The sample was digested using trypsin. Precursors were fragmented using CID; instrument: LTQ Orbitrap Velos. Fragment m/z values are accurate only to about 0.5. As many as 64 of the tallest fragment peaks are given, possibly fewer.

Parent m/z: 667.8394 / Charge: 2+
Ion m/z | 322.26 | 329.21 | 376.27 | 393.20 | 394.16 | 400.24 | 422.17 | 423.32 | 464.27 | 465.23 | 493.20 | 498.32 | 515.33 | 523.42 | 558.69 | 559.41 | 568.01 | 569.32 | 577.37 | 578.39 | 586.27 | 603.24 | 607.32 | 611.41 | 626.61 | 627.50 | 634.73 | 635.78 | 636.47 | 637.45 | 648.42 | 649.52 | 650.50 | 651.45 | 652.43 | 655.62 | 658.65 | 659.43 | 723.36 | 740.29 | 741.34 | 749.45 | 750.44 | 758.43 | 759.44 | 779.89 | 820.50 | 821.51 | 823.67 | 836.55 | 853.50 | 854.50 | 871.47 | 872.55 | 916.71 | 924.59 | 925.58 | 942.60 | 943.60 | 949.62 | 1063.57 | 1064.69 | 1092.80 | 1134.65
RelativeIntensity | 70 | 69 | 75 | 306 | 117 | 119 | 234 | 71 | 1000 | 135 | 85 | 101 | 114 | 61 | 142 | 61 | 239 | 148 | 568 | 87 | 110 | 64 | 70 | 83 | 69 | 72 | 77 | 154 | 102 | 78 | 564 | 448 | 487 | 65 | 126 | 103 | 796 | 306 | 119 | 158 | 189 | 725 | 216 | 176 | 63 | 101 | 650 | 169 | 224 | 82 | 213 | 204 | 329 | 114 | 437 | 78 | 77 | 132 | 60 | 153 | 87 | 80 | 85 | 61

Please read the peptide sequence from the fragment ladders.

Since the precursor at m/z 667.8394 has charge 2+, its neutral mass is 1333.664 Da.

y ladder, starting at 19.018 for water plus a proton, read from the C-terminus:
y2 322.26: +303.24 = a gap that fits F + R, or M(+15.99) + R (order open)
y3 393.20: +70.94 = A
y4 464.27: +71.07 = A
y5 577.37: +113.10 = L/I
y6 648.42: +71.05 = A
y7 749.45: +101.03 = T
y8 820.50: +71.05 = A
y9 949.62: +129.12 = E
y10 1063.57: +113.95 = N
y11 1134.65: +71.08 = A
Subtracting the last y ion from MH+: 200.02 = a gap that fits A + E, or C + P, or L/I + S, or T + V (order open)

Series: b; read from: N-terminus; start: a proton (1.007):
b 515.33: +514.32 = a gap, left open
b 586.27: +70.94 = A
b 758.43: +172.16 = a gap that fits A + T, or D + G (order open)
b 871.47: +113.04 = L/I
b 942.60: +71.13 = A
From the final b ion to the whole peptide (MH+ minus water): 374.06 = a gap, left open

Result: <gap 200.02>ANEATALAA<gap 303.24>, incomplete where a mass is shown. I and L are not distinguished.

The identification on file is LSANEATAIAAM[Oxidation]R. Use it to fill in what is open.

200.02: LS, 200.116 by calculation
303.24: M[Oxidation]R, 303.137 by calculation
Peptide mass: 1333.666 Da (calculated).

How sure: very high
Matched peaks: y(2) +M[Oxidation]R at 322.26, y(3) +A at 393.20, y(4) +A at 464.27, y(5) +I at 577.37, y(6) +A at 648.42, y(7) +T at 749.45, y(8) +A at 820.50, y(9) +E at 949.62, y(10) +N at 1063.57, y(11) +A at 1134.65, y(11)++ at 568.01, y(12)++ +S at 611.41, b(5) at 515.33, b(6) +A at 586.27, b(8) +TA at 758.43, b(9) +I at 871.47, b(10) +A at 942.60, y(3)-NH3 at 376.27, y(10)-H2O++ at 523.42, b(5)-NH3 at 498.32, b(6)-NH3 at 569.32, b(8)-NH3 at 741.34, b(9)-H2O at 853.50, b(10)-H2O at 924.59, precursor-H2O++ at 658.65, y(4) iso1 at 465.23, y(5) iso1 at 578.39, y(7) iso1 at 750.44, b(8) iso1 at 759.44, y(8) iso1 at 821.51, b(9) iso1 at 872.55, b(10) iso1 at 943.60